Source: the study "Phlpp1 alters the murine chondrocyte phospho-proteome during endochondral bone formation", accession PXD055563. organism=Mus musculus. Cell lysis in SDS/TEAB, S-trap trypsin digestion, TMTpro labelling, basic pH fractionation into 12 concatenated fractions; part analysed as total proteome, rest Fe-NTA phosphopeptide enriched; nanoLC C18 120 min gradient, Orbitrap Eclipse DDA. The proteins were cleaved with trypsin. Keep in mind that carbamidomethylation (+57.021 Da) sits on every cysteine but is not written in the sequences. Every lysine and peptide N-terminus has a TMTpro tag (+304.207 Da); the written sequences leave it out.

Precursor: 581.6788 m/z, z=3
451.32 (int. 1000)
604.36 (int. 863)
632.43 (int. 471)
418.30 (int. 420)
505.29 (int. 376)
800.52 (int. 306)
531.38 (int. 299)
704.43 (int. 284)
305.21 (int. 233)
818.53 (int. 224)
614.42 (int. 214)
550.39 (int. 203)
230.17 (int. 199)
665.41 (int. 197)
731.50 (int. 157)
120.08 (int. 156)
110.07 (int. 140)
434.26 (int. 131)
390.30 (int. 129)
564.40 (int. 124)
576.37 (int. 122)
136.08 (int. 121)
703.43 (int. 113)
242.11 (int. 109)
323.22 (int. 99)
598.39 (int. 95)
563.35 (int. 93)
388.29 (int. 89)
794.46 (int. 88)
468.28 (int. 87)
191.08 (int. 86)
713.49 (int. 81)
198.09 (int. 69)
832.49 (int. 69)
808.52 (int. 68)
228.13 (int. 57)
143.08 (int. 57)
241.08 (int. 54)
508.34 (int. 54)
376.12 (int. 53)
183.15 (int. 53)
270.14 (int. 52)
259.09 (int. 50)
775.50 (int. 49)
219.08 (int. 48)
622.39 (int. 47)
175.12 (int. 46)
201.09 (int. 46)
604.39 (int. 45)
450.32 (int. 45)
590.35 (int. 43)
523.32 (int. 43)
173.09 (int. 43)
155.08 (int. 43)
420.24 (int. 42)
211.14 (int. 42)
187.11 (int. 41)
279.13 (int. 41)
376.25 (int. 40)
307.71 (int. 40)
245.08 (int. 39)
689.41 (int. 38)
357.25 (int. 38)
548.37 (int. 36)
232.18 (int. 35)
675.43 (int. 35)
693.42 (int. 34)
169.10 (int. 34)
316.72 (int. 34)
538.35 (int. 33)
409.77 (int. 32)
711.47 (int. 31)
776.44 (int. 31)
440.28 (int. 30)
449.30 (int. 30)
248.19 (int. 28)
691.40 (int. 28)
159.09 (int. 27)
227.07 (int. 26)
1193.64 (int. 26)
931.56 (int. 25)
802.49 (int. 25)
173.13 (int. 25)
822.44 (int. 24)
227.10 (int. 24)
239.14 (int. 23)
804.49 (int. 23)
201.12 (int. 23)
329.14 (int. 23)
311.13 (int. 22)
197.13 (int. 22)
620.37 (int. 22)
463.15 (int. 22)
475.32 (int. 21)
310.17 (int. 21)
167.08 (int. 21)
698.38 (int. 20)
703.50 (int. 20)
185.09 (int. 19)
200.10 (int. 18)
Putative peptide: IITVSMEDVK
Posterior probability: 99%
Precursor error: +0.0 ppm | Cleavages seen: 9 of 9 | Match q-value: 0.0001 | Protein: RNA cytosine C(5)-methyltransferase NSUN2 (Nsun2, Q1HFZ0) | Species: Mus musculus | Residues whose order the peaks leave open: none
Interpreted peaks: 451.32 y1+, 550.39 y2+, 665.41 y3+, 794.46 y4+, 418.30 b1+, 531.38 b2+, 632.43 b3+, 731.50 b4+, 818.53 b5+, 1193.64 b8+, 776.44 y4-H2O+, 614.42 b3-H2O+, 713.49 b4-H2O+, 800.52 b5-H2O+, 931.56 b6-H2O+, 390.30 a1+, 703.50 a4+, 376.12 int. MED, 463.15 int. SMED, 305.21 intact tag